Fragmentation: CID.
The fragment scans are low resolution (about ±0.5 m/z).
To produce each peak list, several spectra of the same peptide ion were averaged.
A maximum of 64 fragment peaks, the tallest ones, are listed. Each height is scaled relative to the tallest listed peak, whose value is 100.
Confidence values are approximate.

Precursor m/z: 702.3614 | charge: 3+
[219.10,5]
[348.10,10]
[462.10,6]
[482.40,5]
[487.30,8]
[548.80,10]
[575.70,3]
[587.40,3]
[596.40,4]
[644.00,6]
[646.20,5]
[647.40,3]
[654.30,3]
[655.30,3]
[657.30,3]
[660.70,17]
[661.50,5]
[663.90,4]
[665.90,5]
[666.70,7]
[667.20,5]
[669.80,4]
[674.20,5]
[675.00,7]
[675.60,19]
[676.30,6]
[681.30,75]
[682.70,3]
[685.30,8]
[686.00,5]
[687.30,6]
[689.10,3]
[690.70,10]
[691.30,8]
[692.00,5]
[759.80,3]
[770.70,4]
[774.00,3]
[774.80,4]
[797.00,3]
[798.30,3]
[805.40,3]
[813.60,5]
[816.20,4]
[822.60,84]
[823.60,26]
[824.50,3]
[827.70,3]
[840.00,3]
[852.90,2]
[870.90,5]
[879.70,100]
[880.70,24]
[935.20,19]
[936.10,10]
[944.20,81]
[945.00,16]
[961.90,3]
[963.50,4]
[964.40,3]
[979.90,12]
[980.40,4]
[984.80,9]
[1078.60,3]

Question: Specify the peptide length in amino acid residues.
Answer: A total of 18 residues.

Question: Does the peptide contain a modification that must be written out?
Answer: Yes. Present: oxidation on M1.

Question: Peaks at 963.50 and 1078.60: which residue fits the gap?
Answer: Observed 115.10, residue mass 115.03, matched to aspartate (D).

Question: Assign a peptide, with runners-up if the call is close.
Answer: M[Oxidation]AENPQQVLDFLTDLAKR
Certainty: 99%

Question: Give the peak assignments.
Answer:
- y(4), 487.30
- y(8), 963.50
- y(9), 1078.60
- y(10)²⁺, 596.40
- y(13)²⁺, 774.00
- y(14)²⁺, 822.60
- y(14)³⁺, 548.80
- y(15)²⁺, 879.70
- y(16)²⁺, 944.20
- y(17)²⁺, 979.90
- b(2), 219.10
- b(3), 348.10
- b(4), 462.10
- b(6), 687.30
- y(6)-H2O, 685.30
- y(16)-H2O²⁺, 935.20